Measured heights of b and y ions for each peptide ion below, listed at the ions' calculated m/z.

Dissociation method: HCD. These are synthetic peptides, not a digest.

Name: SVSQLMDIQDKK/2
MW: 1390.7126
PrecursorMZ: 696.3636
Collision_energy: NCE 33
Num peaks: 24
147.113 148 y1+
187.108 816 b2+
274.140 150 b3+
275.208 458 y2+
390.235 204 y3+
402.198 171 b4+
439.226 21 y7++
495.768 91 y8++
515.282 145 b5+
518.293 216 y4+
559.797 70 y9++
603.313 698 y10++
631.377 406 y5+
646.323 14 b6+
652.848 47 y11++
746.404 498 y6+
761.350 42 b7+
874.434 18 b8+
877.445 999 y7+
990.529 774 y8+
1002.492 10 b9+
1117.519 9 b10+
1118.587 98 y9+
1205.620 580 y10+

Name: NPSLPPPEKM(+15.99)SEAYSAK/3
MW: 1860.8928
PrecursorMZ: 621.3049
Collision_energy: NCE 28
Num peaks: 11
147.113 73 y1+
212.103 117 b2+
299.135 25 b3+
412.219 13 b4+
515.747 20 y9++
628.795 68 y11++
677.321 307 y12++
725.848 999 y13++
755.357 25 y7+
782.390 101 y14++
825.906 87 y15++

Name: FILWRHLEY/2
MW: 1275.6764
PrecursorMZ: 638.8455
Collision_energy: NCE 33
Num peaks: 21
182.081 52 y1+
261.160 359 b2+
311.124 20 y2+
374.244 41 b3+
424.208 10 y3+
427.245 137 b6++
452.227 17 y6++
483.787 92 b7++
508.769 155 y7++
548.309 177 b8++
560.323 7 b4+
561.267 53 y4+
565.311 71 y8++
716.424 106 b5+
717.368 170 y5+
853.483 297 b6+
903.447 493 y6+
966.567 88 b7+
1016.531 999 y7+
1095.610 24 b8+
1129.615 70 y8+

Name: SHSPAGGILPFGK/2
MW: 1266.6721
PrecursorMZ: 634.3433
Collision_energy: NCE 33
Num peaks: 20
147.113 104 y1+
204.134 145 y2+
225.098 999 b2+
269.124 11 b6++
312.130 449 b3+
351.203 50 y3+
448.255 506 y4+
478.782 24 y10++
480.220 13 b5+
522.298 17 y11++
561.340 81 y5+
590.827 19 y12++
594.263 13 b7+
707.347 45 b8+
731.445 9 y7+
820.431 68 b9+
859.504 30 y9+
956.556 269 y10+
1043.588 165 y11+
1064.552 15 b11+

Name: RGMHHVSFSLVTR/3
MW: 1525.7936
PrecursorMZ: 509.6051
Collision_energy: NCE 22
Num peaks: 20
173.089 41 b3++
175.119 61 y1+
276.167 30 y2+
310.148 845 b5++
345.170 29 b3+
359.682 999 b6++
375.235 50 y3+
403.198 271 b7++
476.732 43 b8++
482.229 437 b4+
488.319 54 y4+
520.248 72 b9++
523.293 287 y9++
575.351 162 y5+
576.790 42 b10++
619.288 192 b5+
626.324 36 b11++
722.420 170 y6+
809.452 997 y7+
908.520 263 y8+